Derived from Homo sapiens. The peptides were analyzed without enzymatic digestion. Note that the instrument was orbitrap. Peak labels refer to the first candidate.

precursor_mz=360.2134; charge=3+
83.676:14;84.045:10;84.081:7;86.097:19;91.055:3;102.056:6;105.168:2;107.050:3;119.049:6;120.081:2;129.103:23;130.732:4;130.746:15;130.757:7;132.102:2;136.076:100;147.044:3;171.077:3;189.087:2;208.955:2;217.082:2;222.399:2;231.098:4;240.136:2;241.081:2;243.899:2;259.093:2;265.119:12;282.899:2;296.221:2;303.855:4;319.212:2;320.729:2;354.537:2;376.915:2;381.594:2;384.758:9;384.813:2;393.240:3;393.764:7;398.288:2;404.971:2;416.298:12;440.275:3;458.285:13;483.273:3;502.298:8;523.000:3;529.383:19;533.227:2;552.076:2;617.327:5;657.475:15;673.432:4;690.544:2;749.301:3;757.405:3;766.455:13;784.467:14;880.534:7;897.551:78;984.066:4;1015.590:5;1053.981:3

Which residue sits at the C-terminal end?
L/I, that is, leucine or isoleucine.

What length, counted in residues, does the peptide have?
Residue count: 8.

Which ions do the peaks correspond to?
132.102 = y1, 416.298 = y3, 529.383 = y4, 657.475 = y5, 393.764 = y6 2+, 458.285 = y7 2+, 398.288 = y3-H2O, 320.729 = y5-NH3 2+, 384.758 = y6-H2O 2+, 897.551 = y7-H2O, 533.227 = b4-NH3, 265.119 = a2, 354.537 = parent-NH3 3+, 231.098 = EE-CO internal, 241.081 = EE-H2O internal, 259.093 = EE internal, 84.045 = imm. E-H2O, 84.081 = imm. K-NH3, 86.097 = imm. L/I, 102.056 = imm. E, 136.076 = imm. Y

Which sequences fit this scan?
YEEKIRKL
Assignment confidence: confident, 99%

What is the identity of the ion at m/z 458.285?
The peak at m/z 458.285 is assigned to y7 2+, which represents the last 7 residues (EEKIRKL), charge 2+.

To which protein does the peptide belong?
GTPase IMAP family member 4 (GIMAP4, Q9NUV9), residues 259 to 266.

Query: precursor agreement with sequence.
The mass error is +0.1 ppm, as the calculated m/z is 360.2134.